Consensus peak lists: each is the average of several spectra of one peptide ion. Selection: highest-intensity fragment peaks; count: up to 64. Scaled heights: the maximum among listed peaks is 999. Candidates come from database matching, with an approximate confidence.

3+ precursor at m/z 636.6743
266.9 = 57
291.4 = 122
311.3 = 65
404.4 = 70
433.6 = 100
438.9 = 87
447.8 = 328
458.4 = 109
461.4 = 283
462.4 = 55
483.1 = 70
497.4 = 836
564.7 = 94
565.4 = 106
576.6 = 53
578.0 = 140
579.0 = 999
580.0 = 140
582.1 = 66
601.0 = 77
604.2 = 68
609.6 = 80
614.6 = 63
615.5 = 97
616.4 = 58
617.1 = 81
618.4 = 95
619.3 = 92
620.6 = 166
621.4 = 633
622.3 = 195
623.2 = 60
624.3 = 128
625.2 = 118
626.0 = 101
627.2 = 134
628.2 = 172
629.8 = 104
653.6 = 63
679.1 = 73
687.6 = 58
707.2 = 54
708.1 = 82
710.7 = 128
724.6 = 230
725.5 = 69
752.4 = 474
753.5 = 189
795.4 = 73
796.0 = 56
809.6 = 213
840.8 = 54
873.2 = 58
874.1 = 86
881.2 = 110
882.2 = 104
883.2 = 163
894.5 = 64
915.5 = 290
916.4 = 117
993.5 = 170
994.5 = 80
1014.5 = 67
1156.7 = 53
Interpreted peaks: 291.4 (y1+ +K[+144.1021]), 404.4 (y2+ +L), 461.4 (y3+ +G), 621.4 (y4+ +C[+57.0215]), 311.3 (y4++), 752.4 (y5+ +M), 915.5 (y6+ +Y), 458.4 (y6++), 1014.5 (y7+ +V), 266.9 (b2++ +[+144.1021]-K[+144.1021]D), 894.5 (b5+ +NTF), 447.8 (b5++), 993.5 (b6+ +V), 497.4 (b6++), 1156.7 (b7+ +Y), 579.0 (b7++), 724.6 (b9++ +MC[+57.0215]), 809.6 (b11++ +GL), 618.4 (a3+), 462.4 (y3+ iso1), 622.3 (y4+ iso1), 753.5 (y5+ iso1), 916.4 (y6+ iso1), 994.5 (b6+ iso1)
Candidates, best first:
1. [+144.1021]-K[+144.1021]DNTFVYMC[+57.0215]GLK[+144.1021] (prob. 0.99)
Chemical formula: C77[13C]9H138N19[15N]3O22S2
Intensity explained: 61%
Bonds covered: 8 of 11

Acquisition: Organism(s): Arabidopsis thaliana. The fragments were produced by CID. Expect fragment mass errors of up to 0.5 m/z.